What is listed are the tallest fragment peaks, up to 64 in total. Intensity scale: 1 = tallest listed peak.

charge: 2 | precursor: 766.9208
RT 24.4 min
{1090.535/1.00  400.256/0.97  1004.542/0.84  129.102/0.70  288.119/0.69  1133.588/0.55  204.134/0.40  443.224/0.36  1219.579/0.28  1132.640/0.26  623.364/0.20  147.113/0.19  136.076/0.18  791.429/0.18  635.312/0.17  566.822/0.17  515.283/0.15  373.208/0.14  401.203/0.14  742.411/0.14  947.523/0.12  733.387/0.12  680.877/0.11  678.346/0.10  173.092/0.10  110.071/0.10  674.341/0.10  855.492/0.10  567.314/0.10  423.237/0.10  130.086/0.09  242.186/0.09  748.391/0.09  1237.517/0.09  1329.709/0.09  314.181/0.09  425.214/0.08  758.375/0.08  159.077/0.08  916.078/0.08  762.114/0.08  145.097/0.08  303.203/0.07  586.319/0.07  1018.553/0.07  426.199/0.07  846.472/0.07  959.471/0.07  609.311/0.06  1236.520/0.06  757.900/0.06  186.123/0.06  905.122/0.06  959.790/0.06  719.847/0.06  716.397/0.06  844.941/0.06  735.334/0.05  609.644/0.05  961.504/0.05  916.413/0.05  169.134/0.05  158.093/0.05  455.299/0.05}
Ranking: {"TADLKGGVLYDPVGK": "99%"}
Mods: none | Formula: C69H113N17O22 | Error: +1.6 ppm | Explained intensity: 64% | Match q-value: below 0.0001 | Source protein: Methylmalonyl-CoA mutase (Amuc_1984, B2UNS9) | Precursor neutral mass: 1531.827 Da
Marked peaks: 147.113 is y1, 204.134 is y2, 303.203 is y3, 400.256 is y4, 515.283 is y5, 678.346 is y6, 791.429 is y7, 947.523 is y9, 1004.542 is y10, 1132.640 is y11, 566.822 is y11²⁺, 623.364 is y12²⁺, 680.877 is y13²⁺, 716.397 is y14²⁺, 173.092 is b2, 288.119 is b3, 401.203 is b4, 586.319 is b6, 742.411 is b8, 855.492 is b9, 1018.553 is b10, 1133.588 is b11, 1329.709 is b13, 129.102 is y1-H2O, 130.086 is y1-NH3, 186.123 is y2-H2O, 145.097 is a2, 373.208 is a4, 242.186 is int. LK, 136.076 is immonium Y
Another precursor seems to contribute: NAKEPNMLPDTFR (2+), giving 314.181 is b3, 423.237 is y3, 443.224 is b4, 635.312 is y5, 1090.535 is y9, 1219.579 is y10

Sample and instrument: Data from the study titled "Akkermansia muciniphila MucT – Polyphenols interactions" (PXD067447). The sample was taken from Akkermansia muciniphila ATCC BAA-835. Protein cleavage by trypsin. The mass spectrometer used was Orbitrap Exploris 480, with HCD as the fragmentation method.